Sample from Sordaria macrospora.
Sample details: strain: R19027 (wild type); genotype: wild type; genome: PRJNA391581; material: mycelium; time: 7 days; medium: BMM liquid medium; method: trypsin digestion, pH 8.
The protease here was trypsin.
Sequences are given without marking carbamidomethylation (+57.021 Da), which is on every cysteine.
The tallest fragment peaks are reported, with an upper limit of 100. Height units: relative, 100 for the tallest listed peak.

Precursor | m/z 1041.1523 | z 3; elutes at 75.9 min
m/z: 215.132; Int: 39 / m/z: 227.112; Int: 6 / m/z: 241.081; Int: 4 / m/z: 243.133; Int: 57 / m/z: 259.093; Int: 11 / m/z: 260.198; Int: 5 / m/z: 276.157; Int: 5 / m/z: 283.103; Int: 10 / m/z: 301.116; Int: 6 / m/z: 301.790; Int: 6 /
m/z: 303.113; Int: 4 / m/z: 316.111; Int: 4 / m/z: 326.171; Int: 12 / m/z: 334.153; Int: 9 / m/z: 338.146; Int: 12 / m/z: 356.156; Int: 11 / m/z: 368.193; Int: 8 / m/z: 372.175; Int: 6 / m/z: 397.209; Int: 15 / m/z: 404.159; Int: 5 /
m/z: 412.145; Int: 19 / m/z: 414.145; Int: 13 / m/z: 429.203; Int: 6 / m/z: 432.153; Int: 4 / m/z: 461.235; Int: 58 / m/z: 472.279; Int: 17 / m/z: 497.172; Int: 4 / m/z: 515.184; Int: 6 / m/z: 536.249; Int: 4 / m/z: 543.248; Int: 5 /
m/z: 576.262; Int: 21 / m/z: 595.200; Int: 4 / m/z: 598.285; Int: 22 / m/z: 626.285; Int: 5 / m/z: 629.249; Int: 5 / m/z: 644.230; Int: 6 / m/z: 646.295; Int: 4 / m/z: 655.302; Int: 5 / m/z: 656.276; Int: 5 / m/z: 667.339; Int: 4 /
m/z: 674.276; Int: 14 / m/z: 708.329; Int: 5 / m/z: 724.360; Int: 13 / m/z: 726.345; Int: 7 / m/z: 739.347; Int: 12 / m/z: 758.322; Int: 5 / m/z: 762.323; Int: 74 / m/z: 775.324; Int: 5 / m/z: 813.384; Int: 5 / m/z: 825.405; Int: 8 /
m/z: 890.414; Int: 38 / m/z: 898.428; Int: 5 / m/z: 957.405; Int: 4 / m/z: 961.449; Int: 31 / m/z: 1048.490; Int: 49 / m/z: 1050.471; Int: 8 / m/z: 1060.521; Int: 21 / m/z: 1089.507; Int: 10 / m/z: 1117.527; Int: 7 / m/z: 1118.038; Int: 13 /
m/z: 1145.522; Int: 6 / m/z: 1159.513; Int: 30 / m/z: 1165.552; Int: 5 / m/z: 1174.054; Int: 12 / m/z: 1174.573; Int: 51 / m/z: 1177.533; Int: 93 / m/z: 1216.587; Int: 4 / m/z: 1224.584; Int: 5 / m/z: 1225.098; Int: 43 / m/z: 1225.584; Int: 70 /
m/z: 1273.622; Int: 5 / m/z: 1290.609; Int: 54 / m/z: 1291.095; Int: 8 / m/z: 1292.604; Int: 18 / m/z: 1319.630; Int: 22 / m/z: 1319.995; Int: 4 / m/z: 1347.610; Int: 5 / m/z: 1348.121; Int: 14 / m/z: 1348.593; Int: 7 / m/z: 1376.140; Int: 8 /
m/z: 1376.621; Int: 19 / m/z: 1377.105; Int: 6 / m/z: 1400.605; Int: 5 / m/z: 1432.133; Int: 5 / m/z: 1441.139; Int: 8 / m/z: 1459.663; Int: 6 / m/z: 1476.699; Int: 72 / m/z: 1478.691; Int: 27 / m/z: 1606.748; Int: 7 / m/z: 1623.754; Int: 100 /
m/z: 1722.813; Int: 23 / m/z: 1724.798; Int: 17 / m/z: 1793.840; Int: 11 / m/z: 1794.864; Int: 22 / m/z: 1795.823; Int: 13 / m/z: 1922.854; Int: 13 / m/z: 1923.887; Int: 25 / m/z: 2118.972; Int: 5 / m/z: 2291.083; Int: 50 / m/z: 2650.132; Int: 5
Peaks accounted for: 276.16 -> y2 +EK | 461.24 -> y4 +GQ | 576.26 -> y5 +D | 762.32 -> y7 +GE | 890.41 -> y8 +K | 961.45 -> y9 +A | 1048.49 -> y10 +S | 1177.53 -> y11 +E | 1290.61 -> y12 +I | 1476.70 -> y13 +W | 1623.75 -> y14 +F | 1722.81 -> y15 +V | 1793.84 -> y16 +A | 1174.05 -> y23(2+) | 1224.58 -> y24(2+) +T | 243.13 -> b2 +IE | 372.18 -> b3 +E | 429.20 -> b4 +G | 543.25 -> b6 +GG | 674.28 -> b7 +M | 775.32 -> b8 +T | 1273.62 -> b26(2+) | 1159.51 -> y11-18 | 1459.66 -> y13-17 | 1606.75 -> y14-17 | 1165.55 -> y23-17(2+) | 656.28 -> b7-18 | 241.08 -> internal EE-18 | 259.09 -> internal EE | 303.11 -> internal GGGM | 316.11 -> internal EEG | 326.17 -> internal PVE | 334.15 -> internal FW | 397.21 -> internal PVEA
Peptide call: IEEGGGMTGGGGPVEAVFWIESAKGEDGQEK (near certain, 99%)
Mods: none; Elemental formula: C134H205N35O49S; Monoisotopic mass: 3120.4346 Da; Precursor error: +0.1 ppm; Share of listed intensity explained: 51%; Cleavages seen: 19 of 30; Protein's organism: Sordaria macrospora